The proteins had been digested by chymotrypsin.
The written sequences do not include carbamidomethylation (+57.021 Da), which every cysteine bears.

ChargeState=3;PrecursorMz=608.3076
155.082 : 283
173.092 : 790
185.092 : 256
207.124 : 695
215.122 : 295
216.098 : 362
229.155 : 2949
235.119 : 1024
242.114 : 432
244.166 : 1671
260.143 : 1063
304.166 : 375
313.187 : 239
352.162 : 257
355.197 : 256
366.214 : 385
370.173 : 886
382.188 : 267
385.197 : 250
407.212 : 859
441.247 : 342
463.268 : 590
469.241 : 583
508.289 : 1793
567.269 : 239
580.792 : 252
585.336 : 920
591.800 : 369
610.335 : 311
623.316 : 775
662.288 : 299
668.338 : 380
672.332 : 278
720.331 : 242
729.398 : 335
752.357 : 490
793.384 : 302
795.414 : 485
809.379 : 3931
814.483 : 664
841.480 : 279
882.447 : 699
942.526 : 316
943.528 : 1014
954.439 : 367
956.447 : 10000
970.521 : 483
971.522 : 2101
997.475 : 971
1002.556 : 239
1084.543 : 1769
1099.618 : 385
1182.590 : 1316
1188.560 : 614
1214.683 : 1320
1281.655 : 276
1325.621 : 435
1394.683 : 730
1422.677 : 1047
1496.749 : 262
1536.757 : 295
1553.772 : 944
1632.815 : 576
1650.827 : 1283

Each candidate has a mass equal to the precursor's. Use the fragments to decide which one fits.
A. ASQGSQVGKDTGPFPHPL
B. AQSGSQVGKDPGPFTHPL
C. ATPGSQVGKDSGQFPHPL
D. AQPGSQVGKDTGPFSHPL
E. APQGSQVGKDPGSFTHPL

ATPGSQVGKDSGQFPHPL, option C.

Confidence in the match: near certain
Fragment ions:
mz,ion
229.155,y2
366.214,y3
463.268,y4
610.335,y5
795.414,y7
882.447,y8
997.475,y9
1182.590,y11
591.800,y11^2+
1281.655,y12
1496.749,y14
1553.772,y15
1650.827,y16
173.092,b2
1536.757,y15-17
1632.815,y16-18
155.082,b2-18
623.316,b7-18
242.114,internal-PGS
370.173,internal-PGSQ
382.188,internal-FPH
469.241,internal-PGSQV